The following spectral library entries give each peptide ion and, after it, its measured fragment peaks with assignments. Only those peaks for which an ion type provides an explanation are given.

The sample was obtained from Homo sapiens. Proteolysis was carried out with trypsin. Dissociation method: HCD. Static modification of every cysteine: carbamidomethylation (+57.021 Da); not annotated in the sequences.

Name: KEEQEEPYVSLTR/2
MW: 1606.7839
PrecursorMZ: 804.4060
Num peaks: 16
175.120 8 y1
240.136 19 b2-H2O
276.168 5 y2
369.180 7 b3-H2O
476.287 27 y4
515.257 5 b4
755.336 6 b6-H2O
773.337 28 b6
795.894 38 parent-NH3 2+
835.472 100 y7
964.515 27 y8
1093.570 29 y9
1203.598 6 y10-H2O
1221.622 21 y10
1350.656 31 y11
1479.713 25 y12
Estimated probability: 99%

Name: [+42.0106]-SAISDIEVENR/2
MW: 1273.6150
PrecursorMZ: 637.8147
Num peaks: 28
102.056 18 a1
158.093 10 y1-NH3
173.129 12 internal IS-CO
175.119 39 y1
183.077 14 b2-H2O
183.113 6 internal IS-H2O
201.088 10 b2
201.123 20 internal IS
215.139 6 internal IE-CO
229.119 10 internal DI
243.134 11 internal IE
272.136 10 y2-NH3
286.176 28 a3
289.162 30 y2
298.142 4 internal ISD-H2O
314.171 36 b3
316.150 5 internal ISD
358.159 4 internal DIE
418.203 11 y3
498.226 4 b5-H2O
517.275 32 y4
628.308 5 y5-H2O
646.318 27 y5
759.401 32 y6
874.422 26 y7
943.454 4 y8-H2O
961.459 100 y8
1074.547 5 y9
Estimated probability: 99%

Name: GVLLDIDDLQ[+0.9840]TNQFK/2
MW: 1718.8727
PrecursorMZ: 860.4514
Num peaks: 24
101.071 10 imm. Q
120.081 30 imm. F
129.103 47 a2
147.114 12 y1
157.098 44 b2
199.182 24 internal LL-CO
201.125 18 internal LD-CO
227.176 14 internal LL
229.119 22 internal LD
270.183 100 b3
294.182 10 y2
342.204 44 internal LLD
358.165 8 internal DLQ[+0.9840]
498.291 15 b5
519.256 10 y4-NH3
536.285 21 y4
620.303 11 y5-NH3
637.334 29 y5
766.380 28 y6
879.461 15 y7
994.494 20 y8
1109.519 40 y9
1222.597 20 y10
1337.631 30 y11
Estimated probability: 99%

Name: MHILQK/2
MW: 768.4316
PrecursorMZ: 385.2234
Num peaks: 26
110.072 39 imm. H
129.102 84 y1-H2O
130.086 29 y1-NH3
147.113 33 y1
199.180 5 internal IL-CO
223.155 15 internal HI-CO
227.176 7 internal IL
241.111 17 a2
242.150 10 internal LQ
251.150 28 internal HI
257.161 18 y2-H2O
258.144 24 y2-NH3
269.107 100 b2
275.171 15 y2
311.189 5 y5-NH3 2+
319.702 71 y5 2+
355.233 8 internal ILQ
364.234 9 internal HIL
376.712 3 parent-NH3 2+
382.191 54 b3
388.255 32 y3
484.312 2 y4-NH3
492.293 8 internal HILQ
495.276 12 b4
501.339 51 y4
638.398 30 y5
Estimated probability: 99%